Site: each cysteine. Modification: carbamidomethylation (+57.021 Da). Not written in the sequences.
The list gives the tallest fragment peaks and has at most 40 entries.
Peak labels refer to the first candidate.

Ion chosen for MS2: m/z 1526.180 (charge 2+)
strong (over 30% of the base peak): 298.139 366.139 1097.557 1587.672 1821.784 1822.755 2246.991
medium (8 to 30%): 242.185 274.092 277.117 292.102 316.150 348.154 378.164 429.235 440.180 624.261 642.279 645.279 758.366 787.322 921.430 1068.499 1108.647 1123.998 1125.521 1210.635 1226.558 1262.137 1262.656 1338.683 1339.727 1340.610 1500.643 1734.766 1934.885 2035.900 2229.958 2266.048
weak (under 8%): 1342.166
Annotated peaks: 277.117 (int(FE)) | 348.154 (b3-H2O) | 378.164 (int(TFE)) | 440.180 (int(FEY)) | 624.261 (b5-H2O) | 642.279 (b5) | 645.279 (y7) | 758.366 (y8) | 787.322 (b6-H2O) | 921.430 (y9) | 1068.499 (y10) | 1123.998 (y21 2+) | 1125.521 (y11) | 1226.558 (y12) | 1340.610 (y13) | 1500.643 (y14) | 1587.672 (y15) | 1734.766 (y16) | 1821.784 (y17) | 1934.885 (y18) | 2035.900 (y19) | 2229.958 (y21-NH3) | 2246.991 (y21)
Likeliest peptide: YTTFEYPNTISFSCNTGFYLN[-17.0265]GADSAK (0.70)
Measured neutral mass: 3050.345 Da

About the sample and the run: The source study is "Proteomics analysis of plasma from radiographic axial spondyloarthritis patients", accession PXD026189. Sample source (organism): Homo sapiens. Sample details: material: depleted plasma; treatment: adalimumab; clinical group: axial spondyloarthritis, non-responder. Digest: trypsin. Instrument: Q Exactive HF.